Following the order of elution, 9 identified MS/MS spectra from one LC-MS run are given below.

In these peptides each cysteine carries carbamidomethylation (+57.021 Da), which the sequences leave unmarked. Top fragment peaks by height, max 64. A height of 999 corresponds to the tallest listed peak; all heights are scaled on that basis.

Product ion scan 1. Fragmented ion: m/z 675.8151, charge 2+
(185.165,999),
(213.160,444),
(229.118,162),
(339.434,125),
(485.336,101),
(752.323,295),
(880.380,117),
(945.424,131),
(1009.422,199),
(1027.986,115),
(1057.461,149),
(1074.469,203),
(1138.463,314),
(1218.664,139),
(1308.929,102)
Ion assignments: 752.323 y6; 880.380 y7 +Q; 1009.422 y8 +E; 1138.463 y9 +E; 213.160 b2 +IV; 945.424 y8-CH4SO; 1074.469 y9-CH4SO; 185.165 a2; 229.118 internal VE
Candidate: IVEEQTEM(+15.99)NNK (90%)
Mods: oxidation on M8 | Precursor error: +1.7 ppm | Backbone bonds with an ion: 4 of 10 | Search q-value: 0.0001

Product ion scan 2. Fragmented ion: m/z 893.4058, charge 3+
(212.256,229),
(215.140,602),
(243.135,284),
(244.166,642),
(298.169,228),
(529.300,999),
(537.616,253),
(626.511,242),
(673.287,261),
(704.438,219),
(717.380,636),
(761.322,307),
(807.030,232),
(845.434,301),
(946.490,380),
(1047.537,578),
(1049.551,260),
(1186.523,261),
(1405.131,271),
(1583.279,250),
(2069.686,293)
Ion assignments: 244.166 y2 +PK; 529.300 y5 +PST; 717.380 y7 +ST; 845.434 y8 +Q; 946.490 y9 +T; 1047.537 y10 +T; 243.135 b2 +IE; 673.287 b6; 215.140 a2
Candidate: IESDNNSNKQDEEQTTQSTPSTPK (90%)
Mods: none | Precursor error: +0.2 ppm | Backbone bonds with an ion: 8 of 23 | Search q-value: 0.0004

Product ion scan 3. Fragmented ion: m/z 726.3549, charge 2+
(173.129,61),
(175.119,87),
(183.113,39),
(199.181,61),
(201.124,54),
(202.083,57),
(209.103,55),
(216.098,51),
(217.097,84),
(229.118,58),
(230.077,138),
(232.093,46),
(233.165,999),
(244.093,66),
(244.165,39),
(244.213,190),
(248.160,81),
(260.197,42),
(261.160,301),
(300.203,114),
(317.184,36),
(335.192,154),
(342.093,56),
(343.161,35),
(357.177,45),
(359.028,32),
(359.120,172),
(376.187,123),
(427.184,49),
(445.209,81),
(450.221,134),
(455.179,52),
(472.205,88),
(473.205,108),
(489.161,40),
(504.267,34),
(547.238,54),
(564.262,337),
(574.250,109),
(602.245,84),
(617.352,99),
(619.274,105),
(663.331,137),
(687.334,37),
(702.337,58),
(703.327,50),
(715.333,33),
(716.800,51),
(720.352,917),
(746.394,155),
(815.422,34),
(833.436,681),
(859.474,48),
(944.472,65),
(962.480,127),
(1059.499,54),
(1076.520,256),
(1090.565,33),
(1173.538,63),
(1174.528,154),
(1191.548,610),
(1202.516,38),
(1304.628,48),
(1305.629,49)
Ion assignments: 248.160 y2 +TK; 335.192 y3 +S; 450.221 y4 +D; 564.262 y5 +N; 663.331 y6 +V; 720.352 y7 +G; 833.436 y8 +L; 962.480 y9 +E; 1076.520 y10 +N; 1191.548 y11 +D; 1304.628 y12 +L; 261.160 b2 +FL; 376.187 b3 +D; 619.274 b5 +NE; 317.184 y3-H2O; 547.238 y5-NH3; 702.337 y7-H2O; 703.327 y7-NH3; 815.422 y8-H2O; 944.472 y9-H2O; 1059.499 y10-NH3; 1173.538 y11-H2O; 1174.528 y11-NH3; 473.205 b4-NH3; 602.245 b5-NH3; 715.333 b6-NH3; 233.165 a2; 201.124 internal LD-CO; 202.083 internal DN-CO; 216.098 internal NE-CO; 229.118 internal LD; 230.077 internal DN; 244.093 internal NE; 343.161 internal LDN; 357.177 internal NEL; 359.120 internal DNE; 472.205 internal LDNE; 1305.629 y12 iso1
Candidate: FLDNELGVNDSTK (99%)
Mods: none | Precursor error: +0.9 ppm | Backbone bonds with an ion: 11 of 12 | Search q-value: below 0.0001

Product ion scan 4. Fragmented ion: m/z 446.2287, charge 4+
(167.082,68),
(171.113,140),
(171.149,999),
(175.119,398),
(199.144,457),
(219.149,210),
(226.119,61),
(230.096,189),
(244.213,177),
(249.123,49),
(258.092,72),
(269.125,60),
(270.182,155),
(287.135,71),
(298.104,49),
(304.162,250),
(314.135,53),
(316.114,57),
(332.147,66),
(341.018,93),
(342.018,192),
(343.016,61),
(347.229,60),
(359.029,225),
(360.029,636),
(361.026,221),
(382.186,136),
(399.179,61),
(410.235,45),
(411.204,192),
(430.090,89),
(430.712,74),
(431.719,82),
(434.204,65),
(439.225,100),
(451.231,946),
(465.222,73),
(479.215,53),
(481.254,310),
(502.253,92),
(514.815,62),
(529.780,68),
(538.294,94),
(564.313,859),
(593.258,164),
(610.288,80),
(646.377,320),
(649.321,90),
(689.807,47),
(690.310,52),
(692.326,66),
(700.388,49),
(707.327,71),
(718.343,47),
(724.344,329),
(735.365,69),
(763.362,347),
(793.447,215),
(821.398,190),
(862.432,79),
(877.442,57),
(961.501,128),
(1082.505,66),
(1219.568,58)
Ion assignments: 175.119 y1 +R; 304.162 y2 +E; 451.231 y3 +F; 226.119 y3++; 564.313 y4 +L; 724.344 y5 +C; 821.398 y6 +P; 411.204 y6++; 1082.505 y8 +FN; 1219.568 y9 +H; 610.288 y9++; 707.327 y11++ +GH; 199.144 b2 +VV; 270.182 b3 +A; 700.388 b7; 961.501 b9 +FN; 481.254 b9++; 529.780 b10++ +P; 287.135 y2-NH3; 434.204 y3-NH3; 171.149 a2; 171.113 internal VA; 230.096 internal PC-CO; 258.092 internal PC; 332.147 internal GHH; 399.179 internal HFN; 479.215 internal GHHF
Candidate: VVAVGHHFNPCLFER (99%)
Mods: only the fixed ones | Precursor error: +1.4 ppm | Backbone bonds with an ion: 11 of 14 | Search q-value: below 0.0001

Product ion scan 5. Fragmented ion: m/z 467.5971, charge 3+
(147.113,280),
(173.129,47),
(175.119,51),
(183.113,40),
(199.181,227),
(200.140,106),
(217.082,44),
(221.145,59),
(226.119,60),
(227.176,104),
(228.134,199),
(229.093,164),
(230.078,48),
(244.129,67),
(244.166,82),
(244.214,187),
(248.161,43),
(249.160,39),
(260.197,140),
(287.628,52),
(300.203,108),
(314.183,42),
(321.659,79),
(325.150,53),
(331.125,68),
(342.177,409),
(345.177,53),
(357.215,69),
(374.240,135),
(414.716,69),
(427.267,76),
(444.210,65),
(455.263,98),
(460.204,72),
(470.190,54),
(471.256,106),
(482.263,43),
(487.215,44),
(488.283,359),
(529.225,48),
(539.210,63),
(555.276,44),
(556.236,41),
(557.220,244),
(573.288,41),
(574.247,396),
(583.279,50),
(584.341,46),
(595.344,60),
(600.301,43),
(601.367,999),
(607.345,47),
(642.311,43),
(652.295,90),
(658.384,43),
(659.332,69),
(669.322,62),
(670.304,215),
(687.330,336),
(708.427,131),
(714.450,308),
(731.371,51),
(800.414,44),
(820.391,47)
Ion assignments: 147.113 y1 +K; 260.197 y2 +I; 374.240 y3 +N; 488.283 y4 +N; 601.367 y5 +L; 714.450 y6 +L; 244.129 b2 +DK; 345.177 b3 +T; 460.204 b4 +D; 574.247 b5 +N; 287.628 b5++; 687.330 b6 +L; 800.414 b7 +L; 357.215 y3-NH3; 471.256 y4-NH3; 584.341 y5-NH3; 226.119 b2-H2O; 556.236 b5-H2O; 557.220 b5-NH3; 669.322 b6-H2O; 670.304 b6-NH3; 659.332 a6; 199.181 internal LL-CO; 200.140 internal NL-CO; 217.082 internal TD; 227.176 internal LL; 228.134 internal NL; 229.093 internal NN; 230.078 internal DN; 331.125 internal TDN; 342.177 internal LNN; 444.210 internal TDNL; 455.263 internal LLNN
Candidate: DKTDNLLLNNIK (99%)
Mods: none | Precursor error: +1.7 ppm | Backbone bonds with an ion: 10 of 11 | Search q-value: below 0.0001

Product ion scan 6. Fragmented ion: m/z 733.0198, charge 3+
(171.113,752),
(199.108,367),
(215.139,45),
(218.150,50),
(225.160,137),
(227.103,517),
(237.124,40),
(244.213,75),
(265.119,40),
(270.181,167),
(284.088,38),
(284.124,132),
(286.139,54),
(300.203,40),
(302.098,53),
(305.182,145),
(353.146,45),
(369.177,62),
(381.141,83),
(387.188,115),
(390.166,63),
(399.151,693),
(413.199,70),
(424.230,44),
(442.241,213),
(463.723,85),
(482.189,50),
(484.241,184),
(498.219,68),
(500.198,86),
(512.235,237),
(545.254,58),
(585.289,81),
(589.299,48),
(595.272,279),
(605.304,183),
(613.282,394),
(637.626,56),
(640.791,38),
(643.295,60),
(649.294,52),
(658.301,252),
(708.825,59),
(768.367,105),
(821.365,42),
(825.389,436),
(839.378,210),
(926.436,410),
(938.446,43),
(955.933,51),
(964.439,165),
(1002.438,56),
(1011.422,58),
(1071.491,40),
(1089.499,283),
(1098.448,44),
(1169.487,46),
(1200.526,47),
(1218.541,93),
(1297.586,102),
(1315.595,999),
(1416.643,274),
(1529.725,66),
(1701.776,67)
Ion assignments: 218.150 y2 +AK; 305.182 y3 +S; 442.241 y4 +H; 605.304 y5 +Y; 768.367 y6 +Y; 825.389 y7 +G; 413.199 y7++; 926.436 y8 +T; 463.723 y8++; 1089.499 y9 +Y; 545.254 y9++; 1218.541 y10 +E; 1315.595 y11 +P; 658.301 y11++; 1416.643 y12 +T; 708.825 y12++; 1529.725 y13 +I; 1701.776 y15 +GD; 964.439 y17++ +PE; 643.295 y17+++; 171.113 b2 +GI; 270.181 b3 +V; 424.230 y4-H2O; 1071.491 y9-H2O; 1200.526 y10-H2O; 1297.586 y11-H2O; 649.294 y11-H2O++; 955.933 y17-NH3++; 199.108 internal TP; 215.139 internal IT; 227.103 internal PE; 237.124 internal YT-CO; 265.119 internal YT; 284.088 internal EGD-H2O; 284.124 internal PEG; 286.139 internal GDI; 302.098 internal EGD; 387.188 internal GDIT; 390.166 internal PEY; 399.151 internal PEGD; 512.235 internal PEGDI; 613.282 internal PEGDIT
Candidate: GIVPEGDITPEYTGYYHSAK (99%)
Mods: none | Precursor error: +0.0 ppm | Backbone bonds with an ion: 15 of 19 | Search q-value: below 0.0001

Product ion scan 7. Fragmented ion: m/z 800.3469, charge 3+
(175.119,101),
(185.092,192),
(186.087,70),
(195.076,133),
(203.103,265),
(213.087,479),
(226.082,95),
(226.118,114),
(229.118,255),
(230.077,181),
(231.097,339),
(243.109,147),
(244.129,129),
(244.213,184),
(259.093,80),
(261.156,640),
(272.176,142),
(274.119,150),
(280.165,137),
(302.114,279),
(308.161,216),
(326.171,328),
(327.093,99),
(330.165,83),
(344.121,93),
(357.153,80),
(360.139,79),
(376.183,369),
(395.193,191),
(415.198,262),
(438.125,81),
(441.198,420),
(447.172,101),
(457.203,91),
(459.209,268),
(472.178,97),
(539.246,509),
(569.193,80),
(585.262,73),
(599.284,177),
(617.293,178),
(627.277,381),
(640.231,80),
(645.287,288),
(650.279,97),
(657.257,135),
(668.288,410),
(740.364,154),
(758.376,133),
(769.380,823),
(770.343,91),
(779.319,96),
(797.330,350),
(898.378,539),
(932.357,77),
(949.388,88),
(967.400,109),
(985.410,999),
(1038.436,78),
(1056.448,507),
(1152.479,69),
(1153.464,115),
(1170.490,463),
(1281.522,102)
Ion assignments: 261.156 y2 +NK; 376.183 y3 +D; 539.246 y4 +Y; 668.288 y5 +E; 797.330 y6 +E; 898.378 y7 +T; 985.410 y8 +S; 1056.448 y9 +A; 1170.490 y10 +N; 231.097 b2 +ET; 459.209 b4 +LD; 645.287 b5 +W; 758.376 b6 +I; 244.129 y2-NH3; 650.279 y5-H2O; 779.319 y6-H2O; 967.400 y8-H2O; 1038.436 y9-H2O; 1152.479 y10-H2O; 1153.464 y10-NH3; 1281.522 y11-NH3; 213.087 b2-H2O; 326.171 b3-H2O; 441.198 b4-H2O; 627.277 b5-H2O; 740.364 b6-H2O; 203.103 a2; 617.293 a5; 186.087 internal NA; 229.118 internal LD; 230.077 internal DN; 243.109 internal NQ; 259.093 internal EE; 274.119 internal DW-CO; 302.114 internal DW; 330.165 internal TLD; 344.121 internal DNN; 357.153 internal NNQ; 360.139 internal TEE; 415.198 internal LDW; 447.172 internal STEE; 457.203 internal IDNN; 472.178 internal DNNQ
Candidate: ETLDWIDNNQNASTEEYDNK (99%)
Mods: none | Precursor error: -0.3 ppm | Backbone bonds with an ion: 13 of 19 | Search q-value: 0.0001

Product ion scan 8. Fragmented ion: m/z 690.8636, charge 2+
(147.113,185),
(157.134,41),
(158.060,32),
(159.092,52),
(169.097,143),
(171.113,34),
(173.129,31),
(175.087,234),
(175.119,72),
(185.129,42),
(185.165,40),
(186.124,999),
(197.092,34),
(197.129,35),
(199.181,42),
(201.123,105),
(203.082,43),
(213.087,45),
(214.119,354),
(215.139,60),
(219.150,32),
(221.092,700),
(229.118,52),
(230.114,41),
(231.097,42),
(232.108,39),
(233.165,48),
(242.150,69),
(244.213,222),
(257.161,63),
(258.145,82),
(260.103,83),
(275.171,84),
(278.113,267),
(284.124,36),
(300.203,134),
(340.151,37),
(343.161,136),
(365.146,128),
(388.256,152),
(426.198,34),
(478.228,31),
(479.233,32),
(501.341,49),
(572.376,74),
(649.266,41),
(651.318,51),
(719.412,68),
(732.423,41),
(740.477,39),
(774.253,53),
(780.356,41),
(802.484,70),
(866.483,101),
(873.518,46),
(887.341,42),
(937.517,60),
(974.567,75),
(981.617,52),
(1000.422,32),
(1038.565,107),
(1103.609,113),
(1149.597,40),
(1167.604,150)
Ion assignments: 147.113 y1 +K; 275.171 y2 +Q; 388.256 y3 +I; 501.341 y4 +I; 572.376 y5 +A; 719.412 y6 +M(+15.99); 866.483 y7 +F; 937.517 y8 +A; 1038.565 y9 +T; 1167.604 y10 +E; 214.119 b2 +NV; 343.161 b3 +E; 257.161 y2-H2O; 258.145 y2-NH3; 802.484 y7-CH4SO; 873.518 y8-CH4SO; 974.567 y9-CH4SO; 1103.609 y10-CH4SO; 1149.597 y10-H2O; 197.092 b2-NH3; 426.198 b4-H2O; 186.124 a2; 157.134 internal AI-CO; 185.129 internal AI; 201.123 internal VE-CO; 213.087 internal ET-H2O; 229.118 internal VE; 231.097 internal ET; 242.150 internal IQ; 479.233 internal FM(+15.99)AI
Candidate: NVETAFM(+15.99)AIIQK (99%)
Mods: oxidation on M7 | Precursor error: +0.5 ppm | Backbone bonds with an ion: 10 of 11 | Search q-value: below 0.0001

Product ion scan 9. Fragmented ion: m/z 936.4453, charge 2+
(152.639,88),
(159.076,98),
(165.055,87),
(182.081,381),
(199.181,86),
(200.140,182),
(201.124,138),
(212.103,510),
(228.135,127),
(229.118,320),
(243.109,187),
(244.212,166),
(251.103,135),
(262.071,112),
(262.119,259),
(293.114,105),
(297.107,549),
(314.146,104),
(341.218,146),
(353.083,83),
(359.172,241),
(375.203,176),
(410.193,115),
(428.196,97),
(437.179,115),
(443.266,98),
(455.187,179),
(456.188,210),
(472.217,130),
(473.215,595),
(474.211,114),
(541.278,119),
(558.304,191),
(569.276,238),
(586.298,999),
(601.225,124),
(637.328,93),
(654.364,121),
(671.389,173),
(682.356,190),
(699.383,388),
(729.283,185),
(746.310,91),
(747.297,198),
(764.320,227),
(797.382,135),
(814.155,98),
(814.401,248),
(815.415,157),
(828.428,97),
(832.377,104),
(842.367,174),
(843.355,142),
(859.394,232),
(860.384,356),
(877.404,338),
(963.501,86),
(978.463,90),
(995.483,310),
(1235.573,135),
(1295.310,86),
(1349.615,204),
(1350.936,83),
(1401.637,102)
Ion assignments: 182.081 y1 +Y; 297.107 y2 +D; 410.193 y3 +I; 637.328 y5 +NL; 995.483 y8 +PNF; 159.076 b2 +GT; 472.217 b5 +ANQ; 764.320 b7 +YE; 877.404 b8 +L; 1235.573 b11 +PNF; 1349.615 b12 +N; 978.463 y8-NH3; 212.103 b3-H2O; 455.187 b5-NH3; 746.310 b7-H2O; 747.297 b7-NH3; 859.394 b8-H2O; 860.384 b8-NH3; 314.146 internal ANQ; 341.218 internal NLI; 359.172 internal PNF; 375.203 internal FNL; 473.215 internal PNFN; 586.298 internal PNFNL; 699.383 internal PNFNLI
Candidate: GTANQYELPNFNLIDY (99%)
Mods: none | Precursor error: +1.2 ppm | Backbone bonds with an ion: 9 of 15 | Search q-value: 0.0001

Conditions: Biological source: Entamoeba histolytica HM-1:IMSS. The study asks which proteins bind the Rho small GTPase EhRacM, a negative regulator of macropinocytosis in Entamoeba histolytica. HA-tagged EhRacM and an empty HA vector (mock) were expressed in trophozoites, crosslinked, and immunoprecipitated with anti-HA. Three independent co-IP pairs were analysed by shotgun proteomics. Recorded for this sample: strain: HM-1:IMSS; material: trophozoites; genotype: HA-EhRacM overexpression; treatment: DSP crosslinking; medium: BIS medium; extract: anti-HA co-immunoprecipitation eluate. The proteins were cleaved with trypsin. Instrument for these spectra: Orbitrap Fusion Lumos.